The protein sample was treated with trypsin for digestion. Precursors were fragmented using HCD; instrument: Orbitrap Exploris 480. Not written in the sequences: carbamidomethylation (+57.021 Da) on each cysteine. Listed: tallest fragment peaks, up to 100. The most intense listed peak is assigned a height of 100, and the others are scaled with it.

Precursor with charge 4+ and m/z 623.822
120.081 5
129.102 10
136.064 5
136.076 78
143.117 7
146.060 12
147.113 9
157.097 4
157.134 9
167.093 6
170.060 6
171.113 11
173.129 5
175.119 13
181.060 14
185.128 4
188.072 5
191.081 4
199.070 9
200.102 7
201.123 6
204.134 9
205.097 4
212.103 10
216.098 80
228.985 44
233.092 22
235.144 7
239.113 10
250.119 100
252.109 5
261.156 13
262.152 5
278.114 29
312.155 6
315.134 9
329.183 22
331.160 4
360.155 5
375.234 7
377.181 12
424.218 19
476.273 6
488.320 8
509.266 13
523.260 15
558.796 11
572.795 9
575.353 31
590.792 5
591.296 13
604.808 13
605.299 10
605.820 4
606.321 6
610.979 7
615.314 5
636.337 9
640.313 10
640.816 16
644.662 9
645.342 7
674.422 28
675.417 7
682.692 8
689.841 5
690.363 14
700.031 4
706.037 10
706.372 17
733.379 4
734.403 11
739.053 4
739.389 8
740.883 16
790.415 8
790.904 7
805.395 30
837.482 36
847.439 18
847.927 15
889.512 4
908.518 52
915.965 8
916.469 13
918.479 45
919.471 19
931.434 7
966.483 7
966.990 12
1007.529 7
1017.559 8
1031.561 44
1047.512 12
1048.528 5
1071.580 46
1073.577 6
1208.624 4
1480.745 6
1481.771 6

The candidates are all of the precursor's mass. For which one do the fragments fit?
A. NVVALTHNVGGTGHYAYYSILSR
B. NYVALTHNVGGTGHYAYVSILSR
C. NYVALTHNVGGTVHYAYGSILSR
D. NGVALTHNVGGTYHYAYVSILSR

NYVALTHNVGGTGHYAYVSILSR, listed as B.

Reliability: 99%
Matched peaks: 175.119 -> y1+; 262.152 -> y2+; 375.234 -> y3+; 488.320 -> y4+; 575.353 -> y5+; 674.422 -> y6+; 837.482 -> y7+; 908.518 -> y8+; 1071.580 -> y9+; 1208.624 -> y10+; 1480.745 -> y14+; 740.883 -> y14++; 790.415 -> y15++; 847.439 -> y16++; 915.965 -> y17++; 610.979 -> y17+++; 966.483 -> y18++; 644.662 -> y18+++; 706.037 -> y20+++; 739.053 -> y21+++; 278.114 -> b2+; 377.181 -> b3+; 360.155 -> b3-NH3+; 605.299 -> b12-H2O++; 250.119 -> a2+; 216.098 -> int(GGT); 136.076 -> imm(Y); 706.372 -> y20+++ isotope; 739.389 -> y21+++ isotope; 916.469 -> y17++ isotope; 966.990 -> y18++ isotope